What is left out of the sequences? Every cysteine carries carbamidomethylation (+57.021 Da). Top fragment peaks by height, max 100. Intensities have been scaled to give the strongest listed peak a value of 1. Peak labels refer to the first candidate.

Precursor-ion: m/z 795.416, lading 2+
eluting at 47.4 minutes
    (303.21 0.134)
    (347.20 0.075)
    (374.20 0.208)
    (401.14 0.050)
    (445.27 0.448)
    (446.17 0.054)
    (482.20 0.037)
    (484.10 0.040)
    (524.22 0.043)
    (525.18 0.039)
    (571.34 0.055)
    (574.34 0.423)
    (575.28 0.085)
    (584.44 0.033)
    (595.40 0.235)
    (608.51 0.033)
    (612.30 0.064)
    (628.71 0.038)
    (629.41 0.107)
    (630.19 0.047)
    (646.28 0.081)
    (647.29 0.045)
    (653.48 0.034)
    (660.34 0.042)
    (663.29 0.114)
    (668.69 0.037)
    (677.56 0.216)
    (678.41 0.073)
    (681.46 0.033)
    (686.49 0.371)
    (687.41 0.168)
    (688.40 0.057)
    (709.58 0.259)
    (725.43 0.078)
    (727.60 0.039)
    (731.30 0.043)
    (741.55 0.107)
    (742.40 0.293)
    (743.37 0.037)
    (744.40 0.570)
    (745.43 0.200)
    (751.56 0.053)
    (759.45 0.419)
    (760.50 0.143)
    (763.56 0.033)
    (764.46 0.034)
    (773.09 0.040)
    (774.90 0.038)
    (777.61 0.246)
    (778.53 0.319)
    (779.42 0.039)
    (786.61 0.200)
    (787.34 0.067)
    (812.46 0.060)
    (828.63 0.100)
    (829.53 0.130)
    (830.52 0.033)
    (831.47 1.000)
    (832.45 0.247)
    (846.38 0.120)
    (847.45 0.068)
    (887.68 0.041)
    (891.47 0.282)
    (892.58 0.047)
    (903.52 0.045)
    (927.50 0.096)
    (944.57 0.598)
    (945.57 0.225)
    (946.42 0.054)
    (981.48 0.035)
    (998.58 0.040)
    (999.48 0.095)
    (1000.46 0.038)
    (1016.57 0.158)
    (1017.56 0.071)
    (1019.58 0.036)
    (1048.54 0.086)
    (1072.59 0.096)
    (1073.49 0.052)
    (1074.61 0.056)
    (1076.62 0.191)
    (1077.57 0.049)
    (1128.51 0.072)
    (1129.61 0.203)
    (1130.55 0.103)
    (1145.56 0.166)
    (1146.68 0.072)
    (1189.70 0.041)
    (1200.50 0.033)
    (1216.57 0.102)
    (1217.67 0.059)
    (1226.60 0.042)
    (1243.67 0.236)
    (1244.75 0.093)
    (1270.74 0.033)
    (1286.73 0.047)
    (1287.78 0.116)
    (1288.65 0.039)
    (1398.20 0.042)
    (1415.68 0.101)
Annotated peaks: 303.21 y2; 374.20 y3; 445.27 y4; 574.34 y5; 687.41 y6; 744.40 y7; 831.47 y8; 944.57 y9; 1072.59 y10; 1129.61 y11; 1243.67 y12; 686.49 y13 2+; 347.20 b3; 646.28 b6; 759.45 b7; 846.38 b8; 903.52 b9; 1016.57 b10; 1145.56 b11; 1216.57 b12; 1287.78 b13; 1415.68 b14; 927.50 y9-NH3; 1226.60 y12-NH3; 677.56 y13-H2O 2+; 629.41 b6-NH3; 742.40 b7-NH3; 998.58 b10-H2O; 999.48 b10-NH3; 1128.51 b11-NH3; 786.61 parent-H2O 2+; 446.17 y4 iso1; 575.28 y5 iso1; 647.29 b6 iso1; 688.40 y6 iso1; 743.37 b7-NH3 iso1; 745.43 y7 iso1; 760.50 b7 iso1; 832.45 y8 iso1; 847.45 b8 iso1; 945.57 y9 iso1; 1000.46 b10-NH3 iso1; 1017.56 b10 iso1; 1073.49 y10 iso1; 1130.55 y11 iso1; 1146.68 b11 iso1; 1217.67 b12 iso1; 1244.75 y12 iso1; 1288.65 b13 iso1
Top candidate: AFQNGQLSGLEAAQR (near certain, 99%)
Matched intensity: 69%
Cleavages seen: 13 of 14
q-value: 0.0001
Neutral mass: 1588.817 Da
Order not shown by the fragments: A1-F2

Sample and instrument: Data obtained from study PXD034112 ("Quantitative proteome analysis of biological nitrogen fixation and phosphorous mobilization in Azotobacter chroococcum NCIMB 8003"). Recorded for this sample: organism: Azotobacter chroococcum; strain: NCIMB 8003; material: cells. The protease used was trypsin. Instrument = Orbitrap Fusion; fragmentation = CID. Fragments were measured at unit resolution, so match them within 0.5 m/z.